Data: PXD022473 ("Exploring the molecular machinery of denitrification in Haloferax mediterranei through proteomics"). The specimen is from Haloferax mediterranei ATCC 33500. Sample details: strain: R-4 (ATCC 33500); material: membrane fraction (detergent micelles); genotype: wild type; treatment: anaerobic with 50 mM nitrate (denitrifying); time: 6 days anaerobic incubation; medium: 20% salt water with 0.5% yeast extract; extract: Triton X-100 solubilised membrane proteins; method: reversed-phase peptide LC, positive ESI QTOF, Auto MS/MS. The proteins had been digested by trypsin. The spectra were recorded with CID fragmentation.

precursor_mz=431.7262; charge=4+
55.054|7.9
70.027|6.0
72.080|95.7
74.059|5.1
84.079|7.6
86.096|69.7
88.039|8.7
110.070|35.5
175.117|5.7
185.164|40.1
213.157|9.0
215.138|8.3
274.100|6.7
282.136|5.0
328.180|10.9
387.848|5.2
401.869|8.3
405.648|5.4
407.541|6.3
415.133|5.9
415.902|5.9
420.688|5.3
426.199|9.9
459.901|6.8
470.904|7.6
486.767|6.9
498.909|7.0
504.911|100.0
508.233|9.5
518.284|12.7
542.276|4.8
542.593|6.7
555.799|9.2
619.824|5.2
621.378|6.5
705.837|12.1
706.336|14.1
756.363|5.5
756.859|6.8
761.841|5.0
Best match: VLTGDEHVAFHEITR
Confidence in the match: confident, 99%
Error: +3.9 ppm; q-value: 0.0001; From protein: DUF7998 domain-containing protein (HFX_2182, I3R6L1); Location: 40-54
Fragment ions:
72.08	imm V
74.06	imm T
86.10	imm L/I
88.04	imm D
110.07	imm H
175.12	y1
185.16	a2
213.16	b2
215.14	LT internal
274.10	TGD internal
328.18	y5++
470.90	y12+++
486.77	y8++
518.28	y4
542.28	y14+++
619.82	y10++
705.84	y12++
706.34	y12++ M+1
756.36	y13++
756.86	y13++ M+1